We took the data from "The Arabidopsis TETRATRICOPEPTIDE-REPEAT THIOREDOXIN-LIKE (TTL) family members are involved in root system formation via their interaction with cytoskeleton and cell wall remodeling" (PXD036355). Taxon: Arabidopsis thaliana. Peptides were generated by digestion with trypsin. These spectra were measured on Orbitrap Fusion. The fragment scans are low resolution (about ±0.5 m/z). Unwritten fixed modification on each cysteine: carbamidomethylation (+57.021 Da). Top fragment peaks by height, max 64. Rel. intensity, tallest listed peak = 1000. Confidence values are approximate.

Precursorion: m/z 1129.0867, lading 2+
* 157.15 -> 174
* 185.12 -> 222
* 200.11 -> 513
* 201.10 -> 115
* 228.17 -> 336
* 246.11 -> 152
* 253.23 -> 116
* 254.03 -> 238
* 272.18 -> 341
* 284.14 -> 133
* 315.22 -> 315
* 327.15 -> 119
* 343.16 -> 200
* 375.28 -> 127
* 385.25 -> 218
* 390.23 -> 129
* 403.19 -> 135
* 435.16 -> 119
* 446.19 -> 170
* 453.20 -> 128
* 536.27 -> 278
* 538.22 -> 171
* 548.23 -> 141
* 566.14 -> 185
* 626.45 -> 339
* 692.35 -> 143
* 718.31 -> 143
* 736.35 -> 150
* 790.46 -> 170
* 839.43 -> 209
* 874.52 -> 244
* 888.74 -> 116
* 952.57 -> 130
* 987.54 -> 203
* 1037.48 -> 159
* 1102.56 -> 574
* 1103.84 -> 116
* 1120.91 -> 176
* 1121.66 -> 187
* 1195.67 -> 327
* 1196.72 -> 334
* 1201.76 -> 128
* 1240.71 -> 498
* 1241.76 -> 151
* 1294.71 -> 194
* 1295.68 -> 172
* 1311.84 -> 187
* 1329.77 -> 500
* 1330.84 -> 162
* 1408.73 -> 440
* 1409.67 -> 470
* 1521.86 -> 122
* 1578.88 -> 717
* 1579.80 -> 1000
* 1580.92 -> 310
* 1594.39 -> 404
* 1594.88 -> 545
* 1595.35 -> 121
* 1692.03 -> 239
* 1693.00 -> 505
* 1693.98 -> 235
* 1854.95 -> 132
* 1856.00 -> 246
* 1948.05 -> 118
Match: ALSMYLGLNVNEIFRPYEK, 99%
Modified residues: none; Calculated mass: 2256.1613 Da; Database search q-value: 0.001; Protein's organism: Arabidopsis thaliana; Precursor neutral mass: 2256.159 Da
Peaks accounted for:
* 157.15 -> 174 a2
* 185.12 -> 222 b2
* 200.11 -> 513 ?
* 201.10 -> 115 ?
* 228.17 -> 336 ?
* 246.11 -> 152 ?
* 253.23 -> 116 ?
* 254.03 -> 238 b3-H2O
* 272.18 -> 341 b3
* 284.14 -> 133 ?
* 315.22 -> 315 ?
* 327.15 -> 119 ?
* 343.16 -> 200 ?
* 375.28 -> 127 a4
* 385.25 -> 218 b4-H2O
* 390.23 -> 129 ?
* 403.19 -> 135 b4
* 435.16 -> 119 ?
* 446.19 -> 170 ?
* 453.20 -> 128 ?
* 536.27 -> 278 y4
* 538.22 -> 171 a5
* 548.23 -> 141 b5-H2O
* 566.14 -> 185 b5
* 626.45 -> 339 ?
* 692.35 -> 143 y5
* 718.31 -> 143 b7-H2O
* 736.35 -> 150 b7
* 790.46 -> 170 ?
* 839.43 -> 209 y6
* 874.52 -> 244 ?
* 888.74 -> 116 ?
* 952.57 -> 130 y7
* 987.54 -> 203 ?
* 1037.48 -> 159 ?
* 1102.56 -> 574 ?
* 1103.84 -> 116 ?
* 1120.91 -> 176 precursor-NH3 2+
* 1121.66 -> 187 ?
* 1195.67 -> 327 y9
* 1196.72 -> 334 ?
* 1201.76 -> 128 ?
* 1240.71 -> 498 ?
* 1241.76 -> 151 ?
* 1294.71 -> 194 y10
* 1295.68 -> 172 y10 isotope
* 1311.84 -> 187 ?
* 1329.77 -> 500 ?
* 1330.84 -> 162 ?
* 1408.73 -> 440 y11
* 1409.67 -> 470 y11 isotope
* 1521.86 -> 122 y12
* 1578.88 -> 717 y13
* 1579.80 -> 1000 ?
* 1580.92 -> 310 ?
* 1594.39 -> 404 ?
* 1594.88 -> 545 ?
* 1595.35 -> 121 ?
* 1692.03 -> 239 y14
* 1693.00 -> 505 ?
* 1693.98 -> 235 ?
* 1854.95 -> 132 y15
* 1856.00 -> 246 ?
* 1948.05 -> 118 ?